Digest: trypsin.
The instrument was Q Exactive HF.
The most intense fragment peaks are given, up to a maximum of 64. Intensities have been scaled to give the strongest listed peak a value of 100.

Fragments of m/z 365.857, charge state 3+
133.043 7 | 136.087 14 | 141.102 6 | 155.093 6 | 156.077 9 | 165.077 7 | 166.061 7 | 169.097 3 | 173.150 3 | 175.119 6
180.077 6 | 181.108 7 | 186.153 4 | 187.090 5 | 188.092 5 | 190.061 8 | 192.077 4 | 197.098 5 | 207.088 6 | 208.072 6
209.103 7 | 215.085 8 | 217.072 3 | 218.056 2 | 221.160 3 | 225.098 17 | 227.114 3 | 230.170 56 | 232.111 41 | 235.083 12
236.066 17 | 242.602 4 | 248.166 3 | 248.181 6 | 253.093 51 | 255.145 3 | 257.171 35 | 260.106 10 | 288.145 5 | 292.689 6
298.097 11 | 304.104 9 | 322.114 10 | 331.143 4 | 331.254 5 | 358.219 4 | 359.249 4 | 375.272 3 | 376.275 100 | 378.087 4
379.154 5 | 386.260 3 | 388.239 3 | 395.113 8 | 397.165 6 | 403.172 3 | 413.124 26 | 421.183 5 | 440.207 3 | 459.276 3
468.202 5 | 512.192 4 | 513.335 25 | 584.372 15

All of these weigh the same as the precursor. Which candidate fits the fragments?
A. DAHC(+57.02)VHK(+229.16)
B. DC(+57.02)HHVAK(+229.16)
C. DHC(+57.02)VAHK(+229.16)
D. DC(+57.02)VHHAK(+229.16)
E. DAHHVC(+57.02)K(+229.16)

It is C, DHC(+57.02)VAHK(+229.16). The counts of b and y ions that match are 3 for A, 2 for B, 8 for C, 4 for D and 1 for E.

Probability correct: 95%
Peak identities:
m/z 133.043: imm C(cam)
m/z 181.108: internal-AH-CO
m/z 209.103: internal-AH
m/z 225.098: a2+
m/z 230.170: intact tag
m/z 232.111: internal-C(+57.02)V-CO
m/z 235.083: b2-H2O+
m/z 253.093: b2+
m/z 257.171: y2++
m/z 260.106: internal-C(+57.02)V
m/z 292.689: y3++
m/z 298.097: internal-HC(+57.02)
m/z 331.143: internal-C(+57.02)VA
m/z 359.249: y1-NH3+
m/z 376.275: y1+
m/z 395.113: b3-H2O+
m/z 397.165: internal-HC(+57.02)V
m/z 413.124: b3+
m/z 468.202: internal-HC(+57.02)VA
m/z 512.192: b4+
m/z 513.335: y2+
m/z 584.372: y3+